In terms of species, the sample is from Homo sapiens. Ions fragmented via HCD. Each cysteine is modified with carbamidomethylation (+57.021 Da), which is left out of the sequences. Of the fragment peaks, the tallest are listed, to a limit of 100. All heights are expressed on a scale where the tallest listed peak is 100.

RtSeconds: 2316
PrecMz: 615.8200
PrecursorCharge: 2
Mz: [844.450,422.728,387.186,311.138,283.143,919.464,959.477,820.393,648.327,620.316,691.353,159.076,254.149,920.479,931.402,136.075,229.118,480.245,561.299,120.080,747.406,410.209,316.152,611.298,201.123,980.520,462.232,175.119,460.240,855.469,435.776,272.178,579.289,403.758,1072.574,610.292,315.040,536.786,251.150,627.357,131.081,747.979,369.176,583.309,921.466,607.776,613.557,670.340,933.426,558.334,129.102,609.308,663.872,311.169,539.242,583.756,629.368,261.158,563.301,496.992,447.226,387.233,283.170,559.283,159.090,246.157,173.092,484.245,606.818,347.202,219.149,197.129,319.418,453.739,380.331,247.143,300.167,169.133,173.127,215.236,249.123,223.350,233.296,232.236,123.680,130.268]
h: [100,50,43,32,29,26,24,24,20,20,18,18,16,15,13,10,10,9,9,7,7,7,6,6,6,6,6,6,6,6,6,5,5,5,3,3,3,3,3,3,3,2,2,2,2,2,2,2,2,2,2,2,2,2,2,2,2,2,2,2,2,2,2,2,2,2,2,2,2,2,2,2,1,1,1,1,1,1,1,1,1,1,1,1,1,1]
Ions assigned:
- y1+, 175.119
- y2+, 246.157
- y3+, 347.202
- y4+, 462.232
- y5+, 561.299
- y6+, 648.327
- y7+, 747.406
- y8+, 844.450
- y8++, 422.728
- y9+, 959.477
- y9++, 480.245
- y10+, 1072.574
- y10++, 536.786
- b2+, 159.076
- b4+, 387.186
- b5+, 484.245
- b6+, 583.309
- b7+, 670.340
- y6-NH3++, 316.152
- b3-H2O+, 254.149
- b4-H2O+, 369.176
- a2+, 131.081
- precursor-H2O++, 606.818
- int(PV-CO), 169.133
- int(TA), 173.092
- int(SL-CO), 173.127
- int(PV), 197.129
- int(SL), 201.123
- int(LD), 229.118
Putative IDs:
#1 ASLDPVSVDTAR [99%]
Modifications: none
Error: +0.2 ppm
Backbone bonds with an ion: 10 of 11
Protein: FH1/FH2 domain-containing protein 1 (FHOD1, Q9Y613)
Location: 655-666
Organism: Homo sapiens
Neutral mass: 1229.625 Da